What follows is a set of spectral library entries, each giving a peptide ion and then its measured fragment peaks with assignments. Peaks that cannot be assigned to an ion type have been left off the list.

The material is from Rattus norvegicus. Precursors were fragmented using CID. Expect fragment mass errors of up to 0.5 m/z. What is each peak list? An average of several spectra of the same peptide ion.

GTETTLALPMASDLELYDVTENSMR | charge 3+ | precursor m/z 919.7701
986.20 (int. 999) y17++
1042.80 (int. 364) y18++
787.40 (int. 286) b8+
1078.20 (int. 266) y19++
769.40 (int. 245) b8-H2O+
977.30 (int. 165) y17-H2O++ or y17-NH3++
737.40 (int. 156) y6+
1134.70 (int. 126) y20++
1069.30 (int. 103) y19-H2O++
788.40 (int. 92) b8+ isotope
951.50 (int. 91) y8+
636.40 (int. 90) y5+
656.30 (int. 88) b7-H2O+
674.30 (int. 85) b7+
770.40 (int. 83) b8-H2O+ isotope
507.30 (int. 77) y4+
1114.50 (int. 74) y9+
585.30 (int. 70) b6-H2O+
603.30 (int. 70) b6+
738.40 (int. 51) y6+ isotope
904.00 (int. 38) b17++
1011.10 (int. 37) b19++
1115.60 (int. 36) y9+ isotope
1061.70 (int. 33) b20++
657.40 (int. 27) b7-H2O+ isotope
637.40 (int. 26) y5+ isotope
393.30 (int. 25) y3+
675.40 (int. 25) b7+ isotope
720.40 (int. 21) y6-NH3+
586.40 (int. 20) b6-H2O+ isotope
Posterior probability: 99%

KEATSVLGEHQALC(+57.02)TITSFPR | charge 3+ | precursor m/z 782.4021
1109.30 (int. 999) y20++
1037.70 (int. 885) b19++
981.40 (int. 548) y8+
1044.70 (int. 540) y19++
607.30 (int. 497) y5+
683.10 (int. 430) b13++
870.10 (int. 356) b16++
865.70 (int. 333) y15++
1165.60 (int. 319) y10+
626.50 (int. 317) b12++
763.10 (int. 302) b14++
1094.50 (int. 301) y9+
821.40 (int. 292) y7+
591.00 (int. 292) b11++
958.70 (int. 275) y17++
982.50 (int. 265) y8+ isotope
720.40 (int. 212) y6+
272.20 (int. 207) y2+
506.30 (int. 190) y4+
608.40 (int. 182) y5+ isotope
1095.50 (int. 172) y9+ isotope
1166.60 (int. 170) y10+ isotope
1052.50 (int. 170) b10+
920.70 (int. 168) b17++
716.10 (int. 159) y12++
809.10 (int. 152) y14++
1009.20 (int. 140) y18++
822.50 (int. 137) y7+ isotope
419.30 (int. 116) y3+
526.90 (int. 100) b10++
813.40 (int. 99) b15++
721.40 (int. 98) y6+ isotope
1053.40 (int. 97) b10+ isotope
1293.60 (int. 87) y11+
616.40 (int. 75) b6+
Posterior probability: 99%